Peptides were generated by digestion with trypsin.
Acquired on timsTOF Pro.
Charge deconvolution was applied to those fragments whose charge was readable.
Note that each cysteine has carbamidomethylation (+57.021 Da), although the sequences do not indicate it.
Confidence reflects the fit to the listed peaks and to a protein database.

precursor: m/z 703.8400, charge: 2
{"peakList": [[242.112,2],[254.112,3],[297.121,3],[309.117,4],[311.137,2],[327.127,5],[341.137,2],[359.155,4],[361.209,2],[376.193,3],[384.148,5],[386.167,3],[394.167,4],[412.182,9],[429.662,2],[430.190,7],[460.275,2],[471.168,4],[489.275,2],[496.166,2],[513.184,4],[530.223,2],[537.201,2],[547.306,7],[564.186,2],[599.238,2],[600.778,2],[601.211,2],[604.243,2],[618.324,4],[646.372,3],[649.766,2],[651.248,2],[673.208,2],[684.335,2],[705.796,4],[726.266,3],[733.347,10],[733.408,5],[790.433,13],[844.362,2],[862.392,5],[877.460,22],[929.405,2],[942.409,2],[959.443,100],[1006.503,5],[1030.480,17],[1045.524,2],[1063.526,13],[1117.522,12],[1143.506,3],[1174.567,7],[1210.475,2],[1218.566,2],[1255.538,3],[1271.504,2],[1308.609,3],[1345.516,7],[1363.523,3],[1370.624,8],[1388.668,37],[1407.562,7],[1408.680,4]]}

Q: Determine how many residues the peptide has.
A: The peptide has 14 residues.

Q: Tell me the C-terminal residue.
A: K (lysine).

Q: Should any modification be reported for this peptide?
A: No.

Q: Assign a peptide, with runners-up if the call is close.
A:
#1 QSQGESGSVSVDVK 0.99

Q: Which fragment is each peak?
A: y3 = 361.209, y4 = 460.275, y5 = 547.306, y6 = 646.372, y7 = 733.408, y8 = 790.433, y9 = 877.460, y10 = 1006.503, y11 = 1063.526, b5 = 530.223, y11-H2O = 1045.524, y12-NH3 = 1174.567, b3-NH3 = 327.127, b4-NH3 = 384.148, b6-H2O = 599.238, b10-H2O = 929.405